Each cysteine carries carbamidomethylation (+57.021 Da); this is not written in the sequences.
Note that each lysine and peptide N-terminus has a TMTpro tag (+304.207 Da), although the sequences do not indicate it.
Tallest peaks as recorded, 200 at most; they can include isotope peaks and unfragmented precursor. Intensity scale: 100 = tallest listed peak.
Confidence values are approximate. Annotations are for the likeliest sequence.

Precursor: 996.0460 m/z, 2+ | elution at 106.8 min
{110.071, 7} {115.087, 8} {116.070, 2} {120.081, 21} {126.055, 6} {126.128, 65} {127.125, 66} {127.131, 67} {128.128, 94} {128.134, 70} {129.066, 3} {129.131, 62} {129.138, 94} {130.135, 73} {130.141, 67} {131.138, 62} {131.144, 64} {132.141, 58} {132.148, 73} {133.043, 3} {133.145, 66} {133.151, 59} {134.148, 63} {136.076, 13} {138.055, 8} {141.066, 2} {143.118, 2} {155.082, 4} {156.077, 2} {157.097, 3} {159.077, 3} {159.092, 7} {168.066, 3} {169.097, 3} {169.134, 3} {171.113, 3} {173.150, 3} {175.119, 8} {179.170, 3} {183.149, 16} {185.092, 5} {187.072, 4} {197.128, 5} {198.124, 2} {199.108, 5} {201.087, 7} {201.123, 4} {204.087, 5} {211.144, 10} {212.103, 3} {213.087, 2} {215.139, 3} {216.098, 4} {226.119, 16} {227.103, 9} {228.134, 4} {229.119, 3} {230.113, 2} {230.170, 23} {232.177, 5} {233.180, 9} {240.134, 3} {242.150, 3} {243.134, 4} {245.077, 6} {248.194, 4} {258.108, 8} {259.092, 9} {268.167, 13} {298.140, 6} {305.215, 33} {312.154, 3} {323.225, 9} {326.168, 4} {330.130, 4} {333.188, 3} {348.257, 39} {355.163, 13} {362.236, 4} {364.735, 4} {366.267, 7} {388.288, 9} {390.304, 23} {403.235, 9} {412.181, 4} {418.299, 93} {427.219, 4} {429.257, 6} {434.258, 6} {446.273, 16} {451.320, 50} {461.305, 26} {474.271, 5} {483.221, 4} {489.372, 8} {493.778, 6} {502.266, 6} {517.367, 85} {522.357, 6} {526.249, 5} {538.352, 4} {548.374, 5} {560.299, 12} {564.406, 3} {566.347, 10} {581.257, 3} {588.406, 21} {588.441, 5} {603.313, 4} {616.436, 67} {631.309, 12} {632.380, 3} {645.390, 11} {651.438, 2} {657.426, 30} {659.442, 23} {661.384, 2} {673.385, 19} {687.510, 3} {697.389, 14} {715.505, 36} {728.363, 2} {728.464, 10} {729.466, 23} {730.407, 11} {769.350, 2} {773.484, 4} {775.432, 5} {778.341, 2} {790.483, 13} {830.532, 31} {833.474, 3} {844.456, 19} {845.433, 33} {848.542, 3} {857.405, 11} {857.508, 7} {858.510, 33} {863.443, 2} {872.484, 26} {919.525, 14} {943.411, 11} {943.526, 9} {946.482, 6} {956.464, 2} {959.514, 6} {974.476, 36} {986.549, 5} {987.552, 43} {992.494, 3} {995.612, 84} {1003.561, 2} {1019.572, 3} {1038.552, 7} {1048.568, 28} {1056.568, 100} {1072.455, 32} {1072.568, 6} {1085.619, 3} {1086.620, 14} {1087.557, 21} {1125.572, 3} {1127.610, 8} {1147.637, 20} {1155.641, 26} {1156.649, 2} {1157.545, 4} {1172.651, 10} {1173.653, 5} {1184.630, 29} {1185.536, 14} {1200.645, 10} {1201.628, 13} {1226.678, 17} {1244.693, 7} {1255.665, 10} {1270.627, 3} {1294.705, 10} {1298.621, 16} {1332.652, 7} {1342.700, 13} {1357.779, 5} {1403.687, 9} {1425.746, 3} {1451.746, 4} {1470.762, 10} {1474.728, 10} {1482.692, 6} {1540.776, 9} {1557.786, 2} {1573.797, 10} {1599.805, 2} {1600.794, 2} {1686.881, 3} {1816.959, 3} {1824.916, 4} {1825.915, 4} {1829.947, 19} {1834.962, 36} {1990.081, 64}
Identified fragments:
451.32 y1 +K
566.35 y2 +D
697.39 y3 +M
844.46 y4 +F
943.53 y5 +V
1072.57 y6 +E
1332.65 y8 +ME
1403.69 y9 +A
1474.73 y10 +A
1573.80 y11 +V
418.30 b1 +L
517.37 b2 +V
588.41 b3 +A
659.44 b4 +A
790.48 b5 +M
919.53 b6 +E
1048.57 b7 +E
1147.64 b8 +V
1294.71 b9 +F
1425.75 b10 +M
1540.78 b11 +D
390.30 a1
489.37 a2
242.15 VAA internal
120.08 F immonium
305.22 whole tag
126.13 reporter
127.13 reporter
127.13 reporter
128.13 reporter
128.13 reporter
129.13 reporter
129.14 reporter
130.14 reporter
130.14 reporter
131.14 reporter
131.14 reporter
132.14 reporter
132.15 reporter
133.15 reporter
133.15 reporter
134.15 reporter
Top candidate: LVAAMEEVFMDK (almost certain)
Molecular formula: C77[13C]14H149N15[15N]4O25S2 | Explained intensity: 50% | Bond coverage: 11 of 11 | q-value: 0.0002 | Taxon: Rattus norvegicus

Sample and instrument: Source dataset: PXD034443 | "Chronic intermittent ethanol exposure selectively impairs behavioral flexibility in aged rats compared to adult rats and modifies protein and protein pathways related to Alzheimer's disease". In terms of species, the sample is from Rattus norvegicus. Recorded for this sample: material: hippocampus; time: young adult (8 weeks old at start); tmt mix: ethanol gavage and water gavage rats; fraction: 7. Enzymatic digestion was performed using trypsin. Source instrument: Q Exactive HF.